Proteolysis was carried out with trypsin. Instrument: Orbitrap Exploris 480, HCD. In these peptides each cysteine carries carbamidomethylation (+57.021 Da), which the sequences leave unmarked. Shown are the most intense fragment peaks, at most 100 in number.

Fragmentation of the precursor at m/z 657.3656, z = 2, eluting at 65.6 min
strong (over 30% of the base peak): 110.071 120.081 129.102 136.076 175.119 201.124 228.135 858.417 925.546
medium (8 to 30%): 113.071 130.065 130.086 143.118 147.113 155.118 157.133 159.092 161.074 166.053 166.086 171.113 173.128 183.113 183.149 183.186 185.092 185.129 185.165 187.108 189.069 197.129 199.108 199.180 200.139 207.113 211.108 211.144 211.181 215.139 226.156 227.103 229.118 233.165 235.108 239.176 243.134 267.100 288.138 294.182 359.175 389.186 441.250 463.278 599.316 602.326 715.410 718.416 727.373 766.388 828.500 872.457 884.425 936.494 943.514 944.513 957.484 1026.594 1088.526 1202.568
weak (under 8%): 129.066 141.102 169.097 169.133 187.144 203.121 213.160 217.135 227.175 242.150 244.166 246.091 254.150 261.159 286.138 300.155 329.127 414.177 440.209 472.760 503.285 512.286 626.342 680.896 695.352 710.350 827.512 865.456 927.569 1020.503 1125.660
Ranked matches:
* GMVTPIINLAER - 99%
PTMs: none; Monoisotopic mass: 1312.7173 Da; Precursor error: -0.5 ppm; Share of listed intensity explained: 20%; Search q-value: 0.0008
Matched peaks: {"161.074": "a2+", "175.119": "y1+", "189.069": "b2+", "288.138": "b3+", "389.186": "b4+", "463.278": "y8++", "599.316": "b6+", "602.326": "y5+", "715.410": "y6+", "828.500": "y7+", "925.546": "y8+", "1026.594": "y9+", "1125.660": "y10+"}